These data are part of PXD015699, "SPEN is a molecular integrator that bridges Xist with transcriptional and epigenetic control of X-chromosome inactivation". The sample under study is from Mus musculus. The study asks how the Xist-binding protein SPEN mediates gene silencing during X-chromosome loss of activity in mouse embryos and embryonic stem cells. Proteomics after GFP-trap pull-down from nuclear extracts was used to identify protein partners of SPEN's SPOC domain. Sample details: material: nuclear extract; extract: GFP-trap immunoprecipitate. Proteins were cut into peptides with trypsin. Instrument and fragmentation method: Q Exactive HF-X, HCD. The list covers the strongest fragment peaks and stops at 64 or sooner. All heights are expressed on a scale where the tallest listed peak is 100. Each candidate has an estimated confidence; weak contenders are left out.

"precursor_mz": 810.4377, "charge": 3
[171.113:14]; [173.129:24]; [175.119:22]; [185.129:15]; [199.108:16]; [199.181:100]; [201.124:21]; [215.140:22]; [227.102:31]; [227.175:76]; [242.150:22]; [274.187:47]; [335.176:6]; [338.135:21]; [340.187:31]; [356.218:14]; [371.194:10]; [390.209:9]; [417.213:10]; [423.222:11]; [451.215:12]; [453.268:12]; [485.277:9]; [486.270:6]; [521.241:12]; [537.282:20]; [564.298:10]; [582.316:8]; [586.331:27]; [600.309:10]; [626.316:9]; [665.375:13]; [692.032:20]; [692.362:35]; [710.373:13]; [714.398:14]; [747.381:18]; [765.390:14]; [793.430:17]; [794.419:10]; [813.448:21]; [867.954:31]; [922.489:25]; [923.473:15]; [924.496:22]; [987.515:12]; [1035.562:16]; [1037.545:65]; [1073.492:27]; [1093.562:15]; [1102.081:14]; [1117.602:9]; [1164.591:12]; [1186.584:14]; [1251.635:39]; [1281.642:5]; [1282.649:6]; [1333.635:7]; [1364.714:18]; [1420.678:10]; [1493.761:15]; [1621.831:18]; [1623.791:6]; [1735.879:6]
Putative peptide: LLEPELLQEISEIEQKFNTR, very high
Theoretical neutral mass: 2428.2850 Da
Intensity explained: 68%
From protein: E3 ubiquitin-protein ligase DTX3L (Dtx3l, Q3UIR3)
Location: 391-410
What each peak is:
[171.113:14] ?; [173.129:24] internal IS-CO; [175.119:22] y1; [185.129:15] ?; [199.108:16] internal EP-CO; [199.181:100] a2; [201.124:21] internal IS; [215.140:22] ?; [227.102:31] internal EP; [227.175:76] b2; [242.150:22] internal LQ; [274.187:47] ?; [335.176:6] ?; [338.135:21] ?; [340.187:31] internal LEP; [356.218:14] b3; [371.194:10] internal LQE; [390.209:9] y3; [417.213:10] ?; [423.222:11] ?; [451.215:12] ?; [453.268:12] b4; [485.277:9] ?; [486.270:6] ?; [521.241:12] ?; [537.282:20] y4; [564.298:10] b5-H2O; [582.316:8] b5; [586.331:27] ?; [600.309:10] ?; [626.316:9] y10++; [665.375:13] y5; [692.032:20] y17+++; [692.362:35] y17+++ iso1; [710.373:13] internal PELLQE; [714.398:14] ?; [747.381:18] y12++; [765.390:14] ?; [793.430:17] y6; [794.419:10] ?; [813.448:21] ?; [867.954:31] y14++; [922.489:25] y7; [923.473:15] ?; [924.496:22] y15++; [987.515:12] ?; [1035.562:16] y8; [1037.545:65] y17++; [1073.492:27] ?; [1093.562:15] y18-NH3++; [1102.081:14] y18++; [1117.602:9] ?; [1164.591:12] y9; [1186.584:14] ?; [1251.635:39] y10; [1281.642:5] ?; [1282.649:6] ?; [1333.635:7] ?; [1364.714:18] y11; [1420.678:10] ?; [1493.761:15] y12; [1621.831:18] y13; [1623.791:6] ?; [1735.879:6] ?